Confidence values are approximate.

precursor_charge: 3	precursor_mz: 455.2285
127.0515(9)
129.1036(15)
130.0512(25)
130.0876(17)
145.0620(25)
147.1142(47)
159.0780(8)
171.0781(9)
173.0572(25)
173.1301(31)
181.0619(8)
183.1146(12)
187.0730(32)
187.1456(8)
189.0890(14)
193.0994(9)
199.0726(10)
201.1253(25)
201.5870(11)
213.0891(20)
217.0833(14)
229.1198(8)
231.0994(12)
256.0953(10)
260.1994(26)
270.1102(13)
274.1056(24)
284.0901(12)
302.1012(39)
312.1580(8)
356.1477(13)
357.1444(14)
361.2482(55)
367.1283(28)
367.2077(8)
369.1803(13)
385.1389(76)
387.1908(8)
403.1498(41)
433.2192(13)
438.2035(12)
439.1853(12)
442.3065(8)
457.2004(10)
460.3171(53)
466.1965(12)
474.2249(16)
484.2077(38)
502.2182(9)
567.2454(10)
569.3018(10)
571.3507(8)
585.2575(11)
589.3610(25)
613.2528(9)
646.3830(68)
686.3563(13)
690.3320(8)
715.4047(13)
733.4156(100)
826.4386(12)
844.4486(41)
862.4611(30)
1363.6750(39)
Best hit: DGETVESGEVTIK, 0.99
Mods: none | Elemental formula: C56H94N14O25 | Calculated monoisotopic mass: 1362.6515 Da | Mass error: +8.9 ppm | Bonds covered: 11 of 12 | Taxon: Homo sapiens | Measured neutral mass: 1362.664 Da | Order not shown by the fragments: D1-G2
Peaks accounted for:
y1	147.1142
y2	260.1994
y3	361.2482
y4	460.3171
y5	589.3610
y6	646.3830
y7	733.4156
y7++	367.2077
y8	862.4611
b2	173.0572
b3	302.1012
b4	403.1498
b5	502.2182
y1-H2O	129.1036
y1-NH3	130.0876
y4-H2O	442.3065
y5-H2O	571.3507
y7-H2O	715.4047
y8-H2O	844.4486
b3-H2O	284.0901
b4-H2O	385.1389
b5-H2O	484.2077
b6-H2O	613.2528
a2	145.0620
a3	274.1056
a5	474.2249
p	1363.6750
int GE-CO	159.0780
int TV-CO	173.1301
int TV-H2O	183.1146
int GE	187.0730
int ES-CO	189.0890
int ES-H2O	199.0726
int TV	201.1253
int ET-H2O	213.0891
int ES	217.0833
int VE	229.1198
int ET	231.0994
int GETV	387.1908

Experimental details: The sample derives from Homo sapiens. Enzyme used for proteolysis: trypsin. Fragmentation was carried out by HCD.